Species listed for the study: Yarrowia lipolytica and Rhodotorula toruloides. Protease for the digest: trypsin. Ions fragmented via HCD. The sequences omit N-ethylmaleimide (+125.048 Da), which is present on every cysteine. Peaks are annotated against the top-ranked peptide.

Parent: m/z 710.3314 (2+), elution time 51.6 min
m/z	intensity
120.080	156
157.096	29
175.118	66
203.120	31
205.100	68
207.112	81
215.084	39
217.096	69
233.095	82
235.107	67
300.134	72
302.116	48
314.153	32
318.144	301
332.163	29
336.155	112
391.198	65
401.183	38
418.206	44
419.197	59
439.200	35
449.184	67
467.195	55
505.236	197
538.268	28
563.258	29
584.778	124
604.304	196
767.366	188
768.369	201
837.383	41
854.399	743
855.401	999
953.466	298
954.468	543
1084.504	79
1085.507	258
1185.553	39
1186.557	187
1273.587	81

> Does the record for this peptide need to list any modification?
No, none to report.

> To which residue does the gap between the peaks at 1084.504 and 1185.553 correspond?
It works out to 101.049, which fits threonine (T) (residue mass 101.048).

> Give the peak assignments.
175.118 [y1+ +R], 418.206 [y3+ +NE], 505.236 [y4+ +S], 604.304 [y5+ +V], 767.366 [y6+ +Y], 854.399 [y7+ +S], 953.466 [y8+ +V], 1084.504 [y9+ +M], 1185.553 [y10+ +T], 235.107 [b2+ +FS], 336.155 [b3+ +T], 467.195 [b4+ +M], 217.096 [b2-H2O+], 318.144 [b3-H2O+], 449.184 [b4-H2O+], 207.112 [a2+], 439.200 [a4+], 205.100 [internal TM-CO], 215.084 [internal TM-H2O], 233.095 [internal TM], 314.153 [internal TMV-H2O], 332.163 [internal TMV], 419.197 [internal STMV], 120.080 [immonium F]

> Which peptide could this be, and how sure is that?
#1 FSTMVSYVSNER (99%)

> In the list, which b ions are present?
b2, b3 and b4.